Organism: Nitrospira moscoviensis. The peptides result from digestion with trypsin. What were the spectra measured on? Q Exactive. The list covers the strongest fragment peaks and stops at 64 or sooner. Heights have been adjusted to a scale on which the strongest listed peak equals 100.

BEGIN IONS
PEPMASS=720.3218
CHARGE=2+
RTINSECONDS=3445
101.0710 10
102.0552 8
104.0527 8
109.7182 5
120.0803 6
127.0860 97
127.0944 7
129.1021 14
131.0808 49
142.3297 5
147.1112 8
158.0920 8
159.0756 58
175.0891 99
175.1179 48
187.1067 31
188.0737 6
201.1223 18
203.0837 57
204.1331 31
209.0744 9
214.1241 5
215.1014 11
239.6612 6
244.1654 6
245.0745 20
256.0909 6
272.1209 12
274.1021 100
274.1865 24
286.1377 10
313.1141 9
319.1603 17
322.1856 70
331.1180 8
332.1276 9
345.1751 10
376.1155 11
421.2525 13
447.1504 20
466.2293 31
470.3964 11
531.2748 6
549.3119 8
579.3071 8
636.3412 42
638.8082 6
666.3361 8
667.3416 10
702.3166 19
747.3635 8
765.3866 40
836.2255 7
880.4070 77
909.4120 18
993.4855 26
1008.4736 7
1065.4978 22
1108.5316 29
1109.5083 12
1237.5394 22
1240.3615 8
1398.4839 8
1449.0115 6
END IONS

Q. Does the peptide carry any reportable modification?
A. None to report.

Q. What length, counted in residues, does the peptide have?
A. Residue count: 12.

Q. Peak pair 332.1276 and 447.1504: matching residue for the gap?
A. The residue matching the gap of 115.0228 is aspartate (D), residue mass 115.0269.

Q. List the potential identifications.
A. AMEDIDESQFVR - 0.99

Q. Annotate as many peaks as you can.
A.
- 101.0710: imm(Q)
- 102.0552: imm(E)
- 104.0527: imm(M)
- 120.0803: imm(F)
- 158.0920: y1-NH3
- 175.0891: a2
- 175.1179: y1
- 203.0837: b2
- 274.1865: y2
- 332.1276: b3
- 376.1155: internal-MED
- 421.2525: y3
- 447.1504: b4
- 549.3119: y4
- 636.3412: y5
- 747.3635: y6-H2O
- 765.3866: y6
- 880.4070: y7
- 993.4855: y8
- 1108.5316: y9

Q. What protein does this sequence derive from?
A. Molybdopterin synthase catalytic subunit (NITMOv2_1438, A0A0K2GA93), residues 112 to 123.

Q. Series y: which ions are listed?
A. y1, y2, y3, y4, y5, y6, y7, y8 and y9.